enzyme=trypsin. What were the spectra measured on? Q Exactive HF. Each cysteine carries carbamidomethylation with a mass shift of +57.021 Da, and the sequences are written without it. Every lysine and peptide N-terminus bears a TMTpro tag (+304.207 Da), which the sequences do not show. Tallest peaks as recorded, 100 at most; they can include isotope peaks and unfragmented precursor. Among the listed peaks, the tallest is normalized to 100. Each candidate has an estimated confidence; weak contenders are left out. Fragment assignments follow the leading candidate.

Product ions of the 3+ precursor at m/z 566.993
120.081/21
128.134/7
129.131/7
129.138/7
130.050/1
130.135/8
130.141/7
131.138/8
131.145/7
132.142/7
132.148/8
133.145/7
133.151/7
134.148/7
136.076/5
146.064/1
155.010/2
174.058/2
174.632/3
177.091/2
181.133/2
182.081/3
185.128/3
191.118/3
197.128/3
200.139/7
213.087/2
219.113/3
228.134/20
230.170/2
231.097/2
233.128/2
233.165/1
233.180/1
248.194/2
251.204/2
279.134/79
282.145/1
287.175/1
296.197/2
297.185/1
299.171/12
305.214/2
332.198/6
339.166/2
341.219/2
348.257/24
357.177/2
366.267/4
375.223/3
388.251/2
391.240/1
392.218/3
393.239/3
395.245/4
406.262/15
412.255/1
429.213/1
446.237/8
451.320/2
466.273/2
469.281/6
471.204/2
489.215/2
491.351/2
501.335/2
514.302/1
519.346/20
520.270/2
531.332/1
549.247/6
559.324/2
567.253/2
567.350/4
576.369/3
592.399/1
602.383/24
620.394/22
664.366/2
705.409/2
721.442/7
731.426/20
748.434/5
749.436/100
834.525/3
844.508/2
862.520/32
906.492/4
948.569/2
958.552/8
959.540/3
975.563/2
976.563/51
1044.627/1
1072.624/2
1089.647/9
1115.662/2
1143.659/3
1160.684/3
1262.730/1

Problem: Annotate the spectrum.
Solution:
ion	m/z
y1	182.081
y2	279.134
y3	392.218
b1	406.262
b2	519.346
b3	620.394
b4	749.436
b5	862.520
b6	976.563
b7	1089.647
b8	1160.684
b2-H2O	501.335
b3-H2O	602.383
b4-H2O	731.426
b5-H2O	844.508
b6-H2O	958.552
b6-NH3	959.540
b7-NH3	1072.624
b8-NH3	1143.659
a2	491.351
a3	592.399
a4	721.442
a5	834.525
a6	948.569
IA internal	185.128
AF-CO internal	191.118
IN-CO internal	200.139
TE-H2O internal	213.087
AF internal	219.113
IN internal	228.134
TE internal	231.097
NIA internal	299.171
IAF internal	332.198
EIN-H2O internal	339.166
INI internal	341.219
EIN internal	357.177
INIA internal	412.255
NIAF internal	446.237
imm. F	120.081
imm. Y	136.076
tag ion	305.214
reporter	128.134
reporter	129.131
reporter	129.138
reporter	130.135
reporter	130.141
reporter	131.138
reporter	131.145
reporter	132.142
reporter	132.148
reporter	133.145
reporter	133.151
reporter	134.148

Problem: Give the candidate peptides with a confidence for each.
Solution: TLTEINIAFLPY (high, 99%)

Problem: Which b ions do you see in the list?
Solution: b1, b2, b3, b4, b5, b6, b7 and b8.

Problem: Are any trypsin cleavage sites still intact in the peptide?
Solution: There are none.

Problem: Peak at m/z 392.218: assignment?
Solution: The m/z 392.218 peak is y3, meaning the last 3 residues (LPY), charge 1+.

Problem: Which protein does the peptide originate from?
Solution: Syntaxin-binding protein 1 (Stxbp1, P61765), residues 129 to 140.